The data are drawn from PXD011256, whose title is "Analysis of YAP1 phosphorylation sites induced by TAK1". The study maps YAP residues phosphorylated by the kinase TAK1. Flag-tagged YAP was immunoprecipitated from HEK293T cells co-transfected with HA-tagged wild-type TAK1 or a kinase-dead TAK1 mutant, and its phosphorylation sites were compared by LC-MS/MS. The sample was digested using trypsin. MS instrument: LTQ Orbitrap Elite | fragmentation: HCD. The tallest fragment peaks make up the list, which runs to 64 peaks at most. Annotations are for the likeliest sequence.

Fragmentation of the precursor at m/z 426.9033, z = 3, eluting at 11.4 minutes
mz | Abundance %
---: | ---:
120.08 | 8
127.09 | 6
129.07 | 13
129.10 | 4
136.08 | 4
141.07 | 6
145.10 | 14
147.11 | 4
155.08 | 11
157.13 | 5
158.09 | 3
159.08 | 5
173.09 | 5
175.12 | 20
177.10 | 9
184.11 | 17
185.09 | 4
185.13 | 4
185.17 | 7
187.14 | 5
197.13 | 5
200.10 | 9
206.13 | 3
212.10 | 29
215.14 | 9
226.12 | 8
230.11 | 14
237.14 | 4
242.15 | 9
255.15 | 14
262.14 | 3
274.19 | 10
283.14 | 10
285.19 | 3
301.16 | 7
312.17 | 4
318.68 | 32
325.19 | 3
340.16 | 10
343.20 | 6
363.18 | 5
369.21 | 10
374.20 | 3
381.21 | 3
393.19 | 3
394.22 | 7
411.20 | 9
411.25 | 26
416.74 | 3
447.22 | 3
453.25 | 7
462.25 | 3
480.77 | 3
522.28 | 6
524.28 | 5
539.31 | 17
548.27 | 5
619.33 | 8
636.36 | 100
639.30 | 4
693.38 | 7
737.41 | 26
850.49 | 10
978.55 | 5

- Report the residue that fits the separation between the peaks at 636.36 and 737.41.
  They sit 101.05 apart, and that matches threonine (T) (residue mass 101.05).

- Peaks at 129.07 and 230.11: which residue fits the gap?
  Peak-to-peak difference 101.04; matches threonine (T), residue mass 101.05.

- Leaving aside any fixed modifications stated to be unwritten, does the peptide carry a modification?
  No, nothing to report.

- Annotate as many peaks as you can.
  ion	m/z
y1 +R	175.12
y2 +V	274.19
y3 +H	411.25
y3^2	206.13
y4 +Q	539.31
y5 +P	636.36
y5^2	318.68
y6 +T	737.41
y6^2	369.21
y7 +L	850.49
y9 +GA	978.55
b2 +AG	129.07
b3 +T	230.11
y1-NH3	158.09
y3-NH3	394.22
y4-NH3	522.28
y5-NH3	619.33
y7-H2O^2	416.74
y9-H2O^2	480.77
b3-H2O	212.10
b4-H2O	283.14
b5-H2O	340.16
b6-H2O	411.20
b7-H2O	524.28
int GT-H2O	141.07
int TA-CO	145.10
int TA-H2O	155.08
int AL-CO	157.13
int GT	159.08
int TA	173.09
int AL	185.13
int LT-CO	187.14
int LT-H2O	197.13
int AGA	200.10
int LT	215.14
int PQ	226.12
int HV	237.14
int GAL	242.15
int GALT	343.20
int PQH	363.18
int PQHV	462.25

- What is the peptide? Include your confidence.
  AGTAGALTPQHVR
Estimated probability: 99%

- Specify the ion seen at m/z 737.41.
  m/z 737.41: y6, the last 6 residues (TPQHVR), charge 1+.

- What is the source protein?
  Transcriptional coactivator YAP1 (YAP1, P46937), residues 112 to 124.